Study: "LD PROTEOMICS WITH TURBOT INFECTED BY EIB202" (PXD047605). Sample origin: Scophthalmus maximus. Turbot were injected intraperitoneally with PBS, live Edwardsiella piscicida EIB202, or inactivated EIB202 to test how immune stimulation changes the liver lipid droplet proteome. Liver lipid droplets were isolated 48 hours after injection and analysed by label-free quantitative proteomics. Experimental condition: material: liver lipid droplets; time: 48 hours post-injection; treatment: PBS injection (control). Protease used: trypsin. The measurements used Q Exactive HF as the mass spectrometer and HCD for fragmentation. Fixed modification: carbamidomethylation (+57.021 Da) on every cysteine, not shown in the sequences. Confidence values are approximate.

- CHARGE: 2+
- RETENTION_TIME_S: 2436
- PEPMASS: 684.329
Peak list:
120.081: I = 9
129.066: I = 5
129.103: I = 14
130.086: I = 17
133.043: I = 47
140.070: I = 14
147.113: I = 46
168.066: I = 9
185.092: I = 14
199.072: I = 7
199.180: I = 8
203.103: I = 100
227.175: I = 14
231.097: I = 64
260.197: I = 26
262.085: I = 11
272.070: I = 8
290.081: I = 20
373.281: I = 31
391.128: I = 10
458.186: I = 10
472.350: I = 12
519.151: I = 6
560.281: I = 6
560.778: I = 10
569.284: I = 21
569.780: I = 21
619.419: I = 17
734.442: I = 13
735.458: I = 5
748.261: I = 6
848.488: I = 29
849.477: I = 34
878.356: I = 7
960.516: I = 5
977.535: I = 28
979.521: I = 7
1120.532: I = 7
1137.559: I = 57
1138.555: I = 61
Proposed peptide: TECENDFVLIK
Estimated confidence: 99%
Calculated mass: 1366.6439 Da
Explained intensity: 82%
Cleavages seen: 9 of 10
Neutral mass: 1366.643 Da
Stretches of unproven order: T1-E2
Fragment assignments:
* 147.113 = y1
* 260.197 = y2
* 373.281 = y3
* 472.350 = y4
* 619.419 = y5
* 734.442 = y6
* 848.488 = y7
* 977.535 = y8
* 1137.559 = y9
* 569.284 = y9++
* 231.097 = b2
* 391.128 = b3
* 129.103 = y1-H2O
* 130.086 = y1-NH3
* 1120.532 = y9-NH3
* 560.281 = y9-H2O++
* 203.103 = a2
* 199.180 = int LI-CO
* 227.175 = int LI
* 262.085 = int EC-CO
* 272.070 = int EC-H2O
* 290.081 = int EC
* 519.151 = int CEND
* 120.081 = Imm-F
* 133.043 = Imm-C(cam)
* 1138.555 = y9 iso1